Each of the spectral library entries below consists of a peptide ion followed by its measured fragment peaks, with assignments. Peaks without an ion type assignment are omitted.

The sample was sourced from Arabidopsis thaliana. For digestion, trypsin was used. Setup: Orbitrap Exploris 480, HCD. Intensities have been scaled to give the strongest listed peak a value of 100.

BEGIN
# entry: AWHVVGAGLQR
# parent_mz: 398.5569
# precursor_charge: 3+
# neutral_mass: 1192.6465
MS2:
picco 129.06: 16 = internal GA
picco 175.12: 38 = y1
picco 286.15: 23 = y2-NH3
picco 303.17: 88 = y2
picco 324.14: 16 = internal WH
picco 395.18: 66 = b3
picco 416.26: 19 = y3
picco 473.28: 100 = y4
picco 494.24: 15 = b4
picco 601.33: 62 = y6
picco 700.40: 16 = y7
END
Chance of being right: 0.99

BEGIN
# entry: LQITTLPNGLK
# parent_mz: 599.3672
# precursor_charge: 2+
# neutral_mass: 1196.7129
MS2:
picco 129.10: 46 = y1-H2O
picco 147.11: 32 = y1
picco 212.10: 22 = internal PN
picco 225.12: 34 = b2-NH3
picco 242.15: 93 = b2
picco 528.31: 100 = y5
picco 590.85: 37 = prec-NH3 2+
picco 742.43: 25 = y7
picco 843.48: 77 = y8
picco 956.56: 69 = y9
END
Chance of being right: 0.90